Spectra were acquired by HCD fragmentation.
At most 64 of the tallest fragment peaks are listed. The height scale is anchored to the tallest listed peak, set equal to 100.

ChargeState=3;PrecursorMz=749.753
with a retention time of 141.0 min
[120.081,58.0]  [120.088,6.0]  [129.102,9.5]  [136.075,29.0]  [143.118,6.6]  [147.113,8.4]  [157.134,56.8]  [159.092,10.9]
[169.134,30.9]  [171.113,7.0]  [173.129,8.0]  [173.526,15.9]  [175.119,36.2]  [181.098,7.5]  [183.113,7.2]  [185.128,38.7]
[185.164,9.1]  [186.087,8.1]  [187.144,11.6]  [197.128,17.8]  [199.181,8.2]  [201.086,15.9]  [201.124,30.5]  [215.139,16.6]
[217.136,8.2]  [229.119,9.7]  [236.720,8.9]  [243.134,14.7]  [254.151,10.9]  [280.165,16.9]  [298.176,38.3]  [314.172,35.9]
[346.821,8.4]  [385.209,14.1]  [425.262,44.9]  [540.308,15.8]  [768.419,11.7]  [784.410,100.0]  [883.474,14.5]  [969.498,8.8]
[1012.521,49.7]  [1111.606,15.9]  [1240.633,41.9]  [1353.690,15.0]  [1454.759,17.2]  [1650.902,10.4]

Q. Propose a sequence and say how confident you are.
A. ALEALVPVTIEVEVPFDLHR
Confidence: 99%
Also possible: none found

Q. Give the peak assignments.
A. immonium F = 120.081 | a2 = 157.134 | internal VP-CO = 169.134 | internal VT-CO = 173.129 | y1 = 175.119 | internal VT-H2O = 183.113 | b2 = 185.128 | internal TI-CO = 187.144 | internal VP = 197.128 | internal EA = 201.086 | internal VT = 201.124 | internal TI = 215.139 | internal EV = 229.119 | internal LE = 243.134 | internal PVT-H2O = 280.165 | internal PVT = 298.176 | b3 = 314.172 | b4 = 385.209 | y3 = 425.262 | y13-H2O++ = 768.419 | y6 = 784.410 | y7 = 883.474 | y8 = 1012.521 | y10 = 1240.633 | y12 = 1454.759 | y14 = 1650.902

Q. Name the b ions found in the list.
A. b2, b3 and b4.